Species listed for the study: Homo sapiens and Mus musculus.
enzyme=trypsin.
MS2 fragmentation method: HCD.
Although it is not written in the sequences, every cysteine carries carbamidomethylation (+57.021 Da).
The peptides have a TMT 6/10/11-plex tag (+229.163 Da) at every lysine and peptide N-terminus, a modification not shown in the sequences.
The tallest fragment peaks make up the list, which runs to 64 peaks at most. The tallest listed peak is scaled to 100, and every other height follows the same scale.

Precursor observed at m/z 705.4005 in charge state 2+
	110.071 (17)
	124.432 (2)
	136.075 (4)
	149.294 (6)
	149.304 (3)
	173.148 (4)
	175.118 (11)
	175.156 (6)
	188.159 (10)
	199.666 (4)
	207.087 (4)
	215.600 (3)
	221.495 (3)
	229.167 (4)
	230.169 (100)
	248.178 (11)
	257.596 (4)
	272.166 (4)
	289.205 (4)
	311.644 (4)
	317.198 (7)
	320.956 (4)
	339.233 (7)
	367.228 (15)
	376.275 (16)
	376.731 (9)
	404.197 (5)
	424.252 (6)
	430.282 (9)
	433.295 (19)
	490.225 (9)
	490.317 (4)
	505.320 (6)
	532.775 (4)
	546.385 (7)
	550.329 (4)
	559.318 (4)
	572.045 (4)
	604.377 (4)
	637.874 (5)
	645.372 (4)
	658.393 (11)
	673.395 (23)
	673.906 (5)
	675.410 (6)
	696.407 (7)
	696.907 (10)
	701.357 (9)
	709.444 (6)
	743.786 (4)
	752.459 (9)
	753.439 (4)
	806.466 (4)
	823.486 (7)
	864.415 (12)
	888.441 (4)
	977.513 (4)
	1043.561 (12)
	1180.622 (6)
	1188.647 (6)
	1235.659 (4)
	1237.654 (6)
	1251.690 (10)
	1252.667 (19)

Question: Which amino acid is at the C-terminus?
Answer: That is lysine (K).

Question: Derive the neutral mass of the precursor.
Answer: First m/z − 1.00728, then × 2: 1408.786 Da.

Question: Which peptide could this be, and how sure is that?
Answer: HGYNYLGK, probability 99%

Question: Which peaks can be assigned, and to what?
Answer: 110.071 H immonium; 136.075 Y immonium; 230.169 intact tag; 339.233 a1; 367.228 b1; 376.275 y1; 424.252 b2; 433.295 y2; 546.385 y3; 559.318 a3; 696.407 parent-18^2+; 696.907 parent-18^2+ M+1; 701.357 b4; 709.444 y4; 806.466 y5-17; 823.486 y5; 864.415 b5; 977.513 b6; 1043.561 y7

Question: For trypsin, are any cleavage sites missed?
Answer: Count: 0.

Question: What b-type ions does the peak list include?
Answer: b1, b2, b4, b5 and b6.

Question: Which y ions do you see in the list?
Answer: y1, y2, y3, y4, y5 and y7.